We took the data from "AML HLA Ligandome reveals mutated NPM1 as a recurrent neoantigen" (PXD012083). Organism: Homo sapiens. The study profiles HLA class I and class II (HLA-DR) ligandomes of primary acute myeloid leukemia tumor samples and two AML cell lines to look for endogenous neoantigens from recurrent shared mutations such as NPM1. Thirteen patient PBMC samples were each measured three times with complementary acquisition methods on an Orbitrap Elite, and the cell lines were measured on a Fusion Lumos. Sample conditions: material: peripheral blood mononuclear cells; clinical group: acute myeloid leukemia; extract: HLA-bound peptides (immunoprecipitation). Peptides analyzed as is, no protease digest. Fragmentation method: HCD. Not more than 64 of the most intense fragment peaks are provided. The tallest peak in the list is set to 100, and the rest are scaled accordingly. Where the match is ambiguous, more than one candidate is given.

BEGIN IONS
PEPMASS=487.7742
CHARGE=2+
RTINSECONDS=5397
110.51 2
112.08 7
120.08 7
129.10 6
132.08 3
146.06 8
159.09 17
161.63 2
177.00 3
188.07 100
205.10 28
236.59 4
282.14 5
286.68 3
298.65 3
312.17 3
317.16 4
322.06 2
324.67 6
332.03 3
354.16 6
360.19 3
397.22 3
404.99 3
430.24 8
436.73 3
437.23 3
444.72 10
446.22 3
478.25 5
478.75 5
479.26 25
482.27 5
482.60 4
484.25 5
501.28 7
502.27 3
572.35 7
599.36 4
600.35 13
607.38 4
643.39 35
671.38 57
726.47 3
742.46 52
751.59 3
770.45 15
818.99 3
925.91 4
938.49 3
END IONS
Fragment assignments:
205.10	y1 +W
430.24	b4
501.28	b5 +A
600.35	b6 +V
671.38	b7 +A
770.45	b8 +V
484.25	b5-NH3
572.35	a6
643.39	a7
742.46	a8
479.26	p-NH3²⁺
159.09	W immonium
Sequence: SSVRAVAVW (prob. 0.99)
Calculated mass: 973.5345 Da
Explained intensity: 52%
Bonds covered: 5 of 8
Protein match: tRNA (34-2'-O)-methyltransferase regulator WDR6 (WDR6, Q9NNW5)
Position in protein: 775-783
Taxon: Homo sapiens
Residues the ladder does not order: S1-R4